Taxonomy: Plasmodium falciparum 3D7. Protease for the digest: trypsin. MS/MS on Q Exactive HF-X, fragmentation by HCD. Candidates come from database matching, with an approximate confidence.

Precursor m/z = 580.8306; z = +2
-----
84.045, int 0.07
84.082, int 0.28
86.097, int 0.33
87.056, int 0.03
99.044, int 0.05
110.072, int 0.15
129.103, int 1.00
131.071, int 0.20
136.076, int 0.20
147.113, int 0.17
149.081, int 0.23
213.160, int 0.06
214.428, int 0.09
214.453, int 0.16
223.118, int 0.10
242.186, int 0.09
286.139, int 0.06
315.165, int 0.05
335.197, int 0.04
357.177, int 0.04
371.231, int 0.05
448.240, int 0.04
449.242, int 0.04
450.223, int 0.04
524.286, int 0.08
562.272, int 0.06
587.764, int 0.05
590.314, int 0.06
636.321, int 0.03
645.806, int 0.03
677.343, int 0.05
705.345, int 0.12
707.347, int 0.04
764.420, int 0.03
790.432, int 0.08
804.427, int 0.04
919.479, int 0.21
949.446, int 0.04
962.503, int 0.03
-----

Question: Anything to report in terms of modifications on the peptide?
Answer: Negative.

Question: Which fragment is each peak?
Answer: E-H2O immonium 84.045; K-NH3 immonium 84.082; L/I immonium 86.097; N immonium 87.056; y1-H2O 129.103; y1 147.113; b2 242.186; y3 335.197; internal ELN 357.177; b3 371.231; y4 450.223; y9++ 524.286; y6 677.343; y7 790.432; y8 919.479

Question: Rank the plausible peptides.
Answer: LKELNIDTSK
Probability: 0.99
Alternatives: none in contention

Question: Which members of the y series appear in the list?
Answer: y1, y3, y4, y6, y7, y8 and y9.